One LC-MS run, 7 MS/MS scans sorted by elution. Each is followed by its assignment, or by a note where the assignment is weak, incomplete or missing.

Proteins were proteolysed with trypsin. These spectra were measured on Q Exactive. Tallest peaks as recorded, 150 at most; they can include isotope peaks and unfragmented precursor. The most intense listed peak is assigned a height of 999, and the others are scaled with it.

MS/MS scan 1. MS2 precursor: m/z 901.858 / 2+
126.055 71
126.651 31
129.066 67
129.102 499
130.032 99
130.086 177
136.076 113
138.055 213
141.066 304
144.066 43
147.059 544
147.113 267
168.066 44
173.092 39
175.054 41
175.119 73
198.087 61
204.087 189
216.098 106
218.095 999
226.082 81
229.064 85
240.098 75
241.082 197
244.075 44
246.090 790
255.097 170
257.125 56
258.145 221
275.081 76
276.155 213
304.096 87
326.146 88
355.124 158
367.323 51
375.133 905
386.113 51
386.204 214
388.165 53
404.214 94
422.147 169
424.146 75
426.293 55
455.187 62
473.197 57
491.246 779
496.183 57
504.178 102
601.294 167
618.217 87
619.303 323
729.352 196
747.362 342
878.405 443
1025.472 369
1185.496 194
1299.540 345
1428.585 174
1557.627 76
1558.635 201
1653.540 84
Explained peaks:
  147.113 y1
  276.155 y2
  404.214 y3
  491.246 y4
  619.303 y5
  747.362 y6
  878.405 y7
  1025.472 y8
  1185.496 y9
  1299.540 y10
  1428.585 y11
  1557.627 y12
  246.090 b2
  375.133 b3
  504.178 b4
  618.217 b5
  129.102 y1-H2O
  130.086 y1-NH3
  258.145 y2-H2O
  386.204 y3-H2O
  601.294 y5-H2O
  729.352 y6-H2O
  147.059 a1
  218.095 a2
  198.087 int. QS-H2O
  216.098 int. QS
  257.125 int. QQ
  275.081 int. NC(+57.02)
  388.165 int. MQQ
  422.147 int. NC(+57.02)F
  473.197 int. QSQE
Proposed peptide: C(+71.04)AEENC(+57.02)FMQQSQEK
Est. probability: 75%

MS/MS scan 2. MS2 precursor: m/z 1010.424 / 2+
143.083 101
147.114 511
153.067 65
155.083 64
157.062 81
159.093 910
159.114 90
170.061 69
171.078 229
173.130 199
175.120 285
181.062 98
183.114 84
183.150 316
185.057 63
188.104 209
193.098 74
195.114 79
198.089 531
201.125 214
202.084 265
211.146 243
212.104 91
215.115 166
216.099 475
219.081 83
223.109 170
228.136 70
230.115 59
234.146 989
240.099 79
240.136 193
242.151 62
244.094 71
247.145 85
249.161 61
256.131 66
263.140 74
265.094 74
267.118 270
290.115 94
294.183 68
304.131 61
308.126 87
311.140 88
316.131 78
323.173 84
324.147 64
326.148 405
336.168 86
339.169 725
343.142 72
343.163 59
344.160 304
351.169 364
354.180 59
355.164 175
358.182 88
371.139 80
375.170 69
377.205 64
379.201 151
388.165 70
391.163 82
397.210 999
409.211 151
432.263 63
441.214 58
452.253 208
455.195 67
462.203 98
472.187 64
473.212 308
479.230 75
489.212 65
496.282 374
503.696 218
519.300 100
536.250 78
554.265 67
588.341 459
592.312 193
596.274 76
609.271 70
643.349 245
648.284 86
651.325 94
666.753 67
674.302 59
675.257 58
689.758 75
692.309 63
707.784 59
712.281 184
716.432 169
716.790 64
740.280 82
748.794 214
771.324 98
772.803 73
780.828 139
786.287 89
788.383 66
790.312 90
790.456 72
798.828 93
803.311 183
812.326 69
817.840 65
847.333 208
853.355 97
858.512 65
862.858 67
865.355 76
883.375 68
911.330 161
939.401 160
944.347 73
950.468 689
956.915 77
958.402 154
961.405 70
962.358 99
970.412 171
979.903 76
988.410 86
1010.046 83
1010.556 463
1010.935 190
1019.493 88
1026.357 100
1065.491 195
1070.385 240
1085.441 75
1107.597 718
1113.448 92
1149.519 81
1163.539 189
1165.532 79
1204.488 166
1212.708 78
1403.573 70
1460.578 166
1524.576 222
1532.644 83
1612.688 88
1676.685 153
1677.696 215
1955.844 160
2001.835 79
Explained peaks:
  147.114 y1
  234.146 y2
  397.210 y3
  496.282 y4
  643.349 y5
  950.468 y8
  1065.491 y9
  1676.685 y14
  216.099 b2
  344.160 b3
  441.214 b4
  1070.385 b9
  1524.576 b13
  379.201 y3-H2O
  1149.519 y10-NH3
  198.089 b2-H2O
  326.148 b3-H2O
  790.312 b7-CH4SO
  1460.578 b13-CH4SO
  188.104 a2
  290.115 int. GSY-H2O
  308.126 int. GSY
  358.182 int. PIM(+15.99)
  455.195 int. GSYF
  1677.696 y14 M+1
Proposed peptide: NTQPIM(+15.99)DTDGSYFVYSK, carrying a potassium ion in place of a proton (+37.956 Da) at an undetermined site
Est. probability: 85%

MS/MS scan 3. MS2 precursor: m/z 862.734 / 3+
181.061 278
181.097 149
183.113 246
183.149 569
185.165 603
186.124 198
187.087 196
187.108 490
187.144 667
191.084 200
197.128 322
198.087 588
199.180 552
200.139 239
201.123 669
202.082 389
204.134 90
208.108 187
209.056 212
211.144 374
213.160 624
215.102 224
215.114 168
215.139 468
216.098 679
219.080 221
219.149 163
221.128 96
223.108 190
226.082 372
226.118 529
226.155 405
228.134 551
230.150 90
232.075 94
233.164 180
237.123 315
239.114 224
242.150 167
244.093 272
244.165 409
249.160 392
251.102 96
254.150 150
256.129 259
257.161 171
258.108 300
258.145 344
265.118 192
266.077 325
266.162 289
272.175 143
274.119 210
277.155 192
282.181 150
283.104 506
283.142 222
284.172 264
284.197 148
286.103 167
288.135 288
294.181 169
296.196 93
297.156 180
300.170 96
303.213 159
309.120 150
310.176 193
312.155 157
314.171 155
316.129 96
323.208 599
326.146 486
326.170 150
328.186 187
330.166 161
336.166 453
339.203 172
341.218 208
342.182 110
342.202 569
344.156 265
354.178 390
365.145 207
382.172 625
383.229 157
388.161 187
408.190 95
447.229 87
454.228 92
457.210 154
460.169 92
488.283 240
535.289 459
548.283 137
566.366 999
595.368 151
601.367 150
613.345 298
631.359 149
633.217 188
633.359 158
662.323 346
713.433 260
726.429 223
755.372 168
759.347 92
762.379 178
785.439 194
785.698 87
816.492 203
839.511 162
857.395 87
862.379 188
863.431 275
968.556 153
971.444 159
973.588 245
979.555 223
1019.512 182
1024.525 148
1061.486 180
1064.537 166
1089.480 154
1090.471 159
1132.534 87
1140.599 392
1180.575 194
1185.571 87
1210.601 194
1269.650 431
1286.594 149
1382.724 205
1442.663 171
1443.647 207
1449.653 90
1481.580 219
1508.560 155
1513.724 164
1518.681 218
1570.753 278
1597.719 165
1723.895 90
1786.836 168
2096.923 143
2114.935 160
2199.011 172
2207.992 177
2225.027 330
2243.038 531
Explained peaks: no assignments
Proposed peptide: no confident match

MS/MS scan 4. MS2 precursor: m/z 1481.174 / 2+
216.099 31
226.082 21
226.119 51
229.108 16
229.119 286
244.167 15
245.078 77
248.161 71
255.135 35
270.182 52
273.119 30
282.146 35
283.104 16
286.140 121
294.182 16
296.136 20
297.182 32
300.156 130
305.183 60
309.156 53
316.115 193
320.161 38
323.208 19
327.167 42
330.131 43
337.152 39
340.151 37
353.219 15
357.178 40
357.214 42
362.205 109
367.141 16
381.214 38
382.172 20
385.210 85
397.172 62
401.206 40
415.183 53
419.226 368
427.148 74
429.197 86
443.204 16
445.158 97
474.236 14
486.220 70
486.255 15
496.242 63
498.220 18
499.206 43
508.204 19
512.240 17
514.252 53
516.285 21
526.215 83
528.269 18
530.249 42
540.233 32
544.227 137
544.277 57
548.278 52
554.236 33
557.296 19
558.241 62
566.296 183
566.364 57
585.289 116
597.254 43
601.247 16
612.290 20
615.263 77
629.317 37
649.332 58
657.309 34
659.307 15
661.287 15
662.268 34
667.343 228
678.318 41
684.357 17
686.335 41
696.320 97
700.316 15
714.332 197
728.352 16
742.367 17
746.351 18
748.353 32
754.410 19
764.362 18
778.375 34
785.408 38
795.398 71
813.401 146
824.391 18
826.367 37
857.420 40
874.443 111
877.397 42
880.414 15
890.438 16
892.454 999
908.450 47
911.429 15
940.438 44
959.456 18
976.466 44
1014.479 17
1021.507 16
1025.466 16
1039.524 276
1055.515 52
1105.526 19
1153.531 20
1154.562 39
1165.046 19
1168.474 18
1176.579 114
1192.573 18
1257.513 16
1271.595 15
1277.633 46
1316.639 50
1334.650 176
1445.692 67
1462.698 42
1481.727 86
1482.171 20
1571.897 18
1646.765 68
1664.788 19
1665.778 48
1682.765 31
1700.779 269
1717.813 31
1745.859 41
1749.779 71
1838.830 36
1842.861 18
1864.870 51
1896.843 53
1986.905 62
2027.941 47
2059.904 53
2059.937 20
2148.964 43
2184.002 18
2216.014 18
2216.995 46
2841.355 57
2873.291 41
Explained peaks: no assignments
Proposed peptide: not identified

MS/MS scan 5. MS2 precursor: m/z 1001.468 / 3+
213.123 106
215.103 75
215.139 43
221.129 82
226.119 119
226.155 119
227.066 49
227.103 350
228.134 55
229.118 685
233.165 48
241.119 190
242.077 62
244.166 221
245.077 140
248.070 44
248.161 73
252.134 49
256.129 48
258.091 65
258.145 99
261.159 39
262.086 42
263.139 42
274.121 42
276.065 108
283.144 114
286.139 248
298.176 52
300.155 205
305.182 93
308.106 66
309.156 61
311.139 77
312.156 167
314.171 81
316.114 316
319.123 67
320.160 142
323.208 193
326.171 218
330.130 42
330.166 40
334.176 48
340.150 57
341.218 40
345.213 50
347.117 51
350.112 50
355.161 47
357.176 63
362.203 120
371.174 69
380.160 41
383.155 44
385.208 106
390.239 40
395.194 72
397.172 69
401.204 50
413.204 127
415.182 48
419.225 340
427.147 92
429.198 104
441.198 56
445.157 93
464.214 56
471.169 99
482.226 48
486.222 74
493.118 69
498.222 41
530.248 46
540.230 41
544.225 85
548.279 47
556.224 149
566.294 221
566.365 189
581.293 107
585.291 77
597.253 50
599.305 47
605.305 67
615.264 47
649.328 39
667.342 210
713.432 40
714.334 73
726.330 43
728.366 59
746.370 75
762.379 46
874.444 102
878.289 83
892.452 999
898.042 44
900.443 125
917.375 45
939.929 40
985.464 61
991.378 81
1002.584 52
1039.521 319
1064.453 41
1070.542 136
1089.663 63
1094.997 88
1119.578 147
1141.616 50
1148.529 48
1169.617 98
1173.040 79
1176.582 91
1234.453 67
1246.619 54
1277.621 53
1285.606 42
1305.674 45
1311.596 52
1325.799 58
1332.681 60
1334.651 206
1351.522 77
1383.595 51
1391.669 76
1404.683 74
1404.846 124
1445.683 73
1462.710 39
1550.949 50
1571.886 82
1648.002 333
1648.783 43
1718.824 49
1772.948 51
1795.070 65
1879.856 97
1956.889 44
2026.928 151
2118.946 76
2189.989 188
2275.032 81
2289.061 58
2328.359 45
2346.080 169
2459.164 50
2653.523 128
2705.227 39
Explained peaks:
  248.161 y2
  305.182 y3
  362.203 y4
  419.225 y5
  566.294 y6
  667.342 y7
  334.176 y7++
  892.452 y9
  1039.521 y10
  1176.582 y11
  1332.681 y12
  2026.928 y17
  2189.989 y18
  2289.061 y19
  2346.080 y20
  2459.164 y21
  229.118 b2
  300.155 b3
  429.198 b4
  544.225 b5
  714.334 b7
  548.279 y6-H2O
  649.328 y7-H2O
  874.444 y9-H2O
  401.204 a4
  286.139 int. DLG
  316.114 int. AED
  320.160 int. GVY
  330.130 int. EAE
  385.208 int. DLGV
  415.182 int. EDLG
  445.157 int. EAED
Proposed peptide: VEAEDLGVYYC(+57.02)WQGRHFPQTFGGGTK
Est. probability: 75%

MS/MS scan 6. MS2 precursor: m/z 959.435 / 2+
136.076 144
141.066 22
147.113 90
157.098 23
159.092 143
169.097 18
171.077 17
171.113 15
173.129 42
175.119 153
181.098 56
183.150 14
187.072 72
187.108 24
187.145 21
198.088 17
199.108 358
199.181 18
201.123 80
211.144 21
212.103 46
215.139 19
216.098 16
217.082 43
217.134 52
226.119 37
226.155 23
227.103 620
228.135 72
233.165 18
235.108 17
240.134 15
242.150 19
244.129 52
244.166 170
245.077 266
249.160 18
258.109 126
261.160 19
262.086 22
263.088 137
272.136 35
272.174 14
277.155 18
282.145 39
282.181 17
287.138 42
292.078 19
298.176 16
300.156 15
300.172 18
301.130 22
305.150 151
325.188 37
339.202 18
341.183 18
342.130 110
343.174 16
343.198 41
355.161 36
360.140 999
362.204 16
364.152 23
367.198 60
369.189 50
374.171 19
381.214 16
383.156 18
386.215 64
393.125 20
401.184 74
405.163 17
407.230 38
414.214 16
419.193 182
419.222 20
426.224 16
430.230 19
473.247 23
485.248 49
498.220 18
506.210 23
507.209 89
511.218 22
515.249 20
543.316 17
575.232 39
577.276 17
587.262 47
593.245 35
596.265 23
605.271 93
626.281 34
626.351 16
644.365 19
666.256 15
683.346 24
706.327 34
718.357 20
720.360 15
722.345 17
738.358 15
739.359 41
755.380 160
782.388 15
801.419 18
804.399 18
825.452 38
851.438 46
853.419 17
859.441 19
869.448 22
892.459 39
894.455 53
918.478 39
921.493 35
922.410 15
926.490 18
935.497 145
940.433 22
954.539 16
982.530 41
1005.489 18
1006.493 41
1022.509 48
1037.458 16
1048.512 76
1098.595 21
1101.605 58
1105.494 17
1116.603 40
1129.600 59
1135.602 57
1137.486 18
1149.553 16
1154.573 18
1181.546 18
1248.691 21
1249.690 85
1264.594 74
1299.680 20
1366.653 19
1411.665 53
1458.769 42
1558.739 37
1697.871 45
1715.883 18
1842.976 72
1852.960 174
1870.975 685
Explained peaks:
  263.088 y2
  360.140 y3
  507.209 y4
  244.129 b2
  343.198 b3
  430.230 b4
  543.316 b5
  644.365 b6
  804.399 b7
  1048.512 b9
  1264.594 b11
  1411.665 b12
  1558.739 b13
  245.077 y2-H2O
  342.130 y3-H2O
  226.119 b2-H2O
  227.103 b2-NH3
  325.188 b3-H2O
  626.351 b6-H2O
  364.152 int. TDF
  374.171 int. FPE
  393.125 int. TC(+57.02)M
  405.163 int. C(+57.02)MI
  506.210 int. LTC(+57.02)M
  511.218 int. TDFF
Proposed peptide: DKVSLTC(+57.02)MITDFFPED
Est. probability: 99%
Termini: one end was not made by the enzyme

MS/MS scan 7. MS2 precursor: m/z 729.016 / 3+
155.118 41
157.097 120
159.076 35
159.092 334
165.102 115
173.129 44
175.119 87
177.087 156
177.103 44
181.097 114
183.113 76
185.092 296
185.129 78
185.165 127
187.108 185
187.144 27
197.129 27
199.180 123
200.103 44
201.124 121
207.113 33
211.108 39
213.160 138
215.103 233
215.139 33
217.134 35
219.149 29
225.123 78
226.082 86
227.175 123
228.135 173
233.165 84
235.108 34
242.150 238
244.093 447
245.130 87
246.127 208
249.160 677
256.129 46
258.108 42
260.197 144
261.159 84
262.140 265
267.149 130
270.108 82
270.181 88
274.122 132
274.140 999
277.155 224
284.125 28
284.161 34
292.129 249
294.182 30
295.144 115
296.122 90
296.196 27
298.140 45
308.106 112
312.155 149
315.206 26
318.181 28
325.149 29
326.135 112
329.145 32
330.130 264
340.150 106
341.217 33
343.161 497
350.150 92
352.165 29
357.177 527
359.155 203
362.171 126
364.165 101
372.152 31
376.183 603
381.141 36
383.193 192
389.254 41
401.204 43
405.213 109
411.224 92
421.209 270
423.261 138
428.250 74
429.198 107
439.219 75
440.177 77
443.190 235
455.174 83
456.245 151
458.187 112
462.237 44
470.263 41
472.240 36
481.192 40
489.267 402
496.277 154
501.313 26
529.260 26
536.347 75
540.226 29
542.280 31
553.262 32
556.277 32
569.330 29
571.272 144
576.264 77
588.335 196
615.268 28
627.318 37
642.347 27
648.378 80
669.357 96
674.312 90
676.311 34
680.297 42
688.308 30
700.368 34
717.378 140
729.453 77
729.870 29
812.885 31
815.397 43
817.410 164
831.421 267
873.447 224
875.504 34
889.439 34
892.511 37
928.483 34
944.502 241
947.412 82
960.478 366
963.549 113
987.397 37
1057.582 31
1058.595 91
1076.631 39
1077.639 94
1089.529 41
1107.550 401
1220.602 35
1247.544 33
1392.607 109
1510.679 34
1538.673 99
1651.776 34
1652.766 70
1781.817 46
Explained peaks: no assignments
Proposed peptide: none found